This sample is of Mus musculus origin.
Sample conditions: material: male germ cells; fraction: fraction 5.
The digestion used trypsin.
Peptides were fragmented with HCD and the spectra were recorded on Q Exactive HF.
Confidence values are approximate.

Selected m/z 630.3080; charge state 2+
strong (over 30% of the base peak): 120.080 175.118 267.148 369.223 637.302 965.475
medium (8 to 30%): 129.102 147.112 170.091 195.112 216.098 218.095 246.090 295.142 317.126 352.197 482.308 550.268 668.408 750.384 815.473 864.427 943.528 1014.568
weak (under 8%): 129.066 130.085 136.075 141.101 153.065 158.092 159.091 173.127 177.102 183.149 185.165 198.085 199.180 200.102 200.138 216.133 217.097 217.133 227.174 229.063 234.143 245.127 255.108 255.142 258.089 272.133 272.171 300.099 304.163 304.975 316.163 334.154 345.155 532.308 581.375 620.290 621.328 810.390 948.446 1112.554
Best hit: FFTNISNFNR
Estimated confidence: high, 99%
Modifications: none
Calculated monoisotopic mass: 1258.6095 Da
Precursor error: -6.4 ppm
Cleavages seen: 6 of 9
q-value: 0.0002
Measured neutral mass: 1258.601 Da
Order not fixed by the main ion series: N7-N9
Assigned peaks: F immonium at 120.080, y1-NH3 at 158.092, y1 at 175.118, internal TN-H2O at 198.085, internal TN at 216.098, a2 at 267.148, y2-NH3 at 272.133, b2 at 295.142, y4 at 550.268, y5 at 637.302, y6 at 750.384, y7 at 864.427, y8-NH3 at 948.446, y8 at 965.475
Probable co-eluting peptide: NMAQFSVLPPR (2+, m/z 630.33): b2 at 246.090, y2 at 272.171, b3 at 317.126, y3 at 369.223, y4 at 482.308, y5 at 581.375, y6 at 668.408, y7 at 815.473, y8 at 943.528, y9 at 1014.568